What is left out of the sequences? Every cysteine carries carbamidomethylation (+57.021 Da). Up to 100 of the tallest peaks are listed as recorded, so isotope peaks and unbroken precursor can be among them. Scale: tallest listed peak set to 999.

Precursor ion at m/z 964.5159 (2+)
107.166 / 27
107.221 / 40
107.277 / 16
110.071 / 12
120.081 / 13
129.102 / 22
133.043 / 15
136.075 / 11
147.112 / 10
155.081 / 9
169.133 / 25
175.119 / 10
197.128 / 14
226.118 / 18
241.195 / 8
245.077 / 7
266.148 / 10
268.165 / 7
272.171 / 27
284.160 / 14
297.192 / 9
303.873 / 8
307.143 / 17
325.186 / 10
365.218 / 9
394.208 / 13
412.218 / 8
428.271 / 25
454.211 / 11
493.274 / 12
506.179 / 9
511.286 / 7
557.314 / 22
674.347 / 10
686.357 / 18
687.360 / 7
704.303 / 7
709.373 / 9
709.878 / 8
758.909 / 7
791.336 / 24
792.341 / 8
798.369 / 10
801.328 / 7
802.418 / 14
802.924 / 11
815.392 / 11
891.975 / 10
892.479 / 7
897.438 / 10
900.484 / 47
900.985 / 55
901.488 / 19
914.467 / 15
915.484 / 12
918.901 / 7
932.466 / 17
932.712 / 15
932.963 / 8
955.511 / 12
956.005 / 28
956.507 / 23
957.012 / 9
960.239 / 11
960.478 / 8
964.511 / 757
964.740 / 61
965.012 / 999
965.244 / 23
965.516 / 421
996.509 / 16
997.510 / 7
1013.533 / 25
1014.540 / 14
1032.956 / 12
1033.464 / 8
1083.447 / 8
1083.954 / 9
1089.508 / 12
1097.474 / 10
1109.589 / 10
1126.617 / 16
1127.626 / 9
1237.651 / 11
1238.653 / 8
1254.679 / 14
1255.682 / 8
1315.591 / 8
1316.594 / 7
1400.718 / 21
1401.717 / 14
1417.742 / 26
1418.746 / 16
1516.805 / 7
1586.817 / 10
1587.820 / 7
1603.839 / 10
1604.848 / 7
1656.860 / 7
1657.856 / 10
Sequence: GAPVSVYQIVVEEERPR
Certainty: firm, 99%
Close rivals: nothing close
Mods: none | Calculated monoisotopic mass: 1927.0163 Da | Precursor error: +0.5 ppm | Protein's organism: Homo sapiens | Order taken from the database: G1-A2
Labelled peaks: precursor^2 iso1 at 965.012 | precursor^2 at 964.511 | precursor^2 iso2 at 965.516 | y15^2 iso1 at 900.985 | y15^2 at 900.484 | precursor-NH3^2 at 956.005 | y2 at 272.171 | y11 at 1417.742 | int. PV-CO at 169.133 | y3 at 428.271 | y8 at 1013.533 | precursor-NH3^2 iso1 at 956.507 | y4 at 557.314 | y11-NH3 at 1400.718 | y15^2 iso2 at 901.488 | b3 at 226.118 | y5 at 686.357 | y8-NH3 at 996.509 | y11 iso1 at 1418.746 | y9 at 1126.617 | y7 at 914.467 | y11-NH3 iso1 at 1401.717 | y8 iso1 at 1014.540 | int. PV at 197.128 | int. PVS at 284.160 | y10 at 1254.679 | b5-H2O at 394.208 | b6-H2O at 493.274 | b9 at 915.484 | precursor-H2O^2 at 955.511 | y10-NH3 at 1237.651 | immonium Y at 136.075 | y6 at 815.392 | b4 at 325.186 | y1 at 175.119 | y15-NH3^2 at 891.975 | y9-NH3 at 1109.589 | b7 at 674.347 | y13 at 1603.839 | b15 iso1 at 1657.856 | y13-NH3 at 1586.817 | int. PVS-H2O at 266.148 | y6-NH3 at 798.369 | y7-NH3 at 897.438 | precursor-NH3^2 iso2 at 957.012 | y9 iso1 at 1127.626 | a4 at 297.192 | y11^2 at 709.373 | b5 at 412.218 | y10 iso1 at 1255.682 | y10-NH3 iso1 at 1238.653 | y11^2 iso1 at 709.878 | y13 iso1 at 1604.848 | y12^2 at 758.909 | y5 iso1 at 687.360 | y15-NH3^2 iso1 at 892.479 | y8-NH3 iso1 at 997.510 | b6 at 511.286 | y13-NH3 iso1 at 1587.820 | y12 at 1516.805 | b15 at 1656.860 | int. APV at 268.165

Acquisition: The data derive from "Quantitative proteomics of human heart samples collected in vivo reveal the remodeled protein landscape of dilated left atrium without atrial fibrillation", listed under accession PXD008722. The sample was obtained from Homo sapiens. Sample conditions: material: right atrium biopsy; clinical group: mitral valve regurgitation; fraction: 12. The peptides come from proteins digested with trypsin. Spectra were recorded on Q Exactive using HCD fragmentation.